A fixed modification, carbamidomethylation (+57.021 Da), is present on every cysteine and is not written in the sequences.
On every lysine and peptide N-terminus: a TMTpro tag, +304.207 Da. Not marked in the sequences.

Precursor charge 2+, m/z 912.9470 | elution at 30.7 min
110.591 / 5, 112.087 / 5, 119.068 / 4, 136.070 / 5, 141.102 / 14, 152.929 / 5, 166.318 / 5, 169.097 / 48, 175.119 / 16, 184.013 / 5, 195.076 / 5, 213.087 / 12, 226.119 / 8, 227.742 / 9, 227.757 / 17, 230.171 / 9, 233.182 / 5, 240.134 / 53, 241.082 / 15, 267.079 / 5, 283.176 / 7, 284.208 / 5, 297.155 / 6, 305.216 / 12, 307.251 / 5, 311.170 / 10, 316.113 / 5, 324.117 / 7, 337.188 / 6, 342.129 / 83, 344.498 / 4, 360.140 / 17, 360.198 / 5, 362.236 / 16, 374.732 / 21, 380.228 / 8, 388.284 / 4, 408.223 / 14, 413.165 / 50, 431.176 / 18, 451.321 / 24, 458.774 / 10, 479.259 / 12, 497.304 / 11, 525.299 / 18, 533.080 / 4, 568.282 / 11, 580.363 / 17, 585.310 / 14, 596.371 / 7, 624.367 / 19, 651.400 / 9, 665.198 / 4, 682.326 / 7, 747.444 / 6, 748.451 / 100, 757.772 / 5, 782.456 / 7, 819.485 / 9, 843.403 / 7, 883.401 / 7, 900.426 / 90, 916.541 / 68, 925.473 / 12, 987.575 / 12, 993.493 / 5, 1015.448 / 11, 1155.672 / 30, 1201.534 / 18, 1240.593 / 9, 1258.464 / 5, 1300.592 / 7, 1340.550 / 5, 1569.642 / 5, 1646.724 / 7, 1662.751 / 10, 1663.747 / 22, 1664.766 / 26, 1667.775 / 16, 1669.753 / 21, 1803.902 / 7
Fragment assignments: 175.119 = y1+, 360.198 = y3+, 585.310 = y5+, 843.403 = y8+, 900.426 = y9+, 1015.448 = y10+, 1201.534 = y11+, 1300.592 = y12+, 362.236 = b1+, 525.299 = b2+, 624.367 = b3+, 925.473 = b5+, 1240.593 = b9+, 568.282 = y5-NH3+, 682.326 = y6-NH3+, 883.401 = y9-NH3+, 497.304 = a2+, 596.371 = a3+, 297.155 = internal PQA, 112.087 = immonium R-NH3, 305.216 = tag ion
ID: GYVWN(deam)GGSNPQANR
Certainty: confident
Chemical formula: C73[13C]7H118N22[15N]2O25
Cleavages seen: 9 of 13
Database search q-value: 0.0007
Organism: Homo sapiens
Measured neutral mass: 1823.879 Da

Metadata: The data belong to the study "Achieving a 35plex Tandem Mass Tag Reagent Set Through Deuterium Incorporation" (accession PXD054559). The specimen is from Homo sapiens. The sample: material: cells. Protein cleavage by trypsin. Ions fragmented via HCD.